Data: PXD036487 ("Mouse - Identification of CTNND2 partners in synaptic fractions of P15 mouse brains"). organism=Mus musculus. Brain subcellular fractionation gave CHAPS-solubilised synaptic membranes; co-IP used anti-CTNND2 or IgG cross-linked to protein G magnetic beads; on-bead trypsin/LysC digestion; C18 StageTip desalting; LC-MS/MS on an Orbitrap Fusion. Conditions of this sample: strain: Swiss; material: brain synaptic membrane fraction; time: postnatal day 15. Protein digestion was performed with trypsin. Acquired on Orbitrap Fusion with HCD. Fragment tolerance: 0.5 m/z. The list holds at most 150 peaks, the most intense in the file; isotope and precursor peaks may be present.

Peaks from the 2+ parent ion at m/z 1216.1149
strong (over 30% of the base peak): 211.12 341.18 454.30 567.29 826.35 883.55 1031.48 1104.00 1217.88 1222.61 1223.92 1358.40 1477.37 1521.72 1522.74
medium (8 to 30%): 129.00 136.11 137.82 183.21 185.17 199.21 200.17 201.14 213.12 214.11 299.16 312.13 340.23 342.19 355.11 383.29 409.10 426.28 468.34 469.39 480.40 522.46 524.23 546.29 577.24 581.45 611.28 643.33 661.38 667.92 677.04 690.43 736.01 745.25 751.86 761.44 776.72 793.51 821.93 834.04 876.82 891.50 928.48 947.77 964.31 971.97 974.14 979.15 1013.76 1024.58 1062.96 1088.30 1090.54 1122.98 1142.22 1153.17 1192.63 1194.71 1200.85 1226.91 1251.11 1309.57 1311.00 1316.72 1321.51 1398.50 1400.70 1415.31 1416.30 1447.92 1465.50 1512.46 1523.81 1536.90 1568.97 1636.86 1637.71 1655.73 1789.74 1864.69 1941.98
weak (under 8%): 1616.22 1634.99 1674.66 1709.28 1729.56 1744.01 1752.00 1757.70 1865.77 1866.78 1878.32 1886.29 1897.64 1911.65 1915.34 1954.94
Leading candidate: VLQLILDDPDSPQNGPPYFFR
Assignment confidence: almost certain
Other candidates: -
PTMs: none
Mass error: -2.8 ppm
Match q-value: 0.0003
Protein match: Protocadherin Fat 2 (Fat2, Q5F226)
Position in protein: 3447-3467
Order not shown by the fragments: V1-L2, L6-D7, P9-D10, P12-N14, P16-R21
Fragment annotation:
136.11,immonium Y
185.17,a2+
213.12,b2+
341.18,b3+
426.28,a4+
454.30,b4+
567.29,b5+
761.44,y13++
826.35,y6+
883.55,y7+
1192.63,b11-NH3+
1222.61,y10+
1309.57,y11+
1521.72,y13+
1522.74,y13+ 13C
1636.86,y14+
1637.71,y14+ 13C
1864.69,y16+
1865.77,y16+ 13C